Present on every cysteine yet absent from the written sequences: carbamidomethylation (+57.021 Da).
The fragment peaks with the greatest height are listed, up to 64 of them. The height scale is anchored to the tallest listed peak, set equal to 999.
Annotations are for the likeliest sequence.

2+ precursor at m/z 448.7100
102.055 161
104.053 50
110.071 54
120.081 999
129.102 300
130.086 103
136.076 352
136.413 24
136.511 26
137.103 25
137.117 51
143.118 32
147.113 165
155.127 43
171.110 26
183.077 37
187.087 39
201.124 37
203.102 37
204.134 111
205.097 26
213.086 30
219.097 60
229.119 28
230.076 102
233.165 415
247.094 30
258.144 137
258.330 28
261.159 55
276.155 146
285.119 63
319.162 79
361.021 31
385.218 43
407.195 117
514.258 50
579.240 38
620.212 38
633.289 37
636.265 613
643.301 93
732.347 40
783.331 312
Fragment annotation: 147.113 y1 +K, 276.155 y2 +E, 407.195 y3 +M, 579.240 y5 +GD, 636.265 y6 +G, 783.331 y7 +F, 261.159 b2 +LF, 129.102 y1-H2O, 130.086 y1-NH3, 258.144 y2-H2O, 233.165 a2, 205.097 int FG, 230.076 int GGD, 102.055 immonium E, 104.053 immonium M, 120.081 immonium F
Proposed peptide: LFGGDMEK
Confidence: 90%
Mods: none
Formula: C39H61N9O13S
Intensity explained: 71%
Protein's organism: Homo sapiens
Observed mass: 895.405 Da

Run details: The sample material stems from Homo sapiens. Sample details: material: formalin-fixed paraffin-embedded tumor tissue; clinical group: diffuse large B-cell lymphoma; mixed: patient tumor and super-SILAC cell line standard; extract: tryptic peptides, strong anion exchange fractionation. Digestion: trypsin. The spectra were recorded with HCD fragmentation.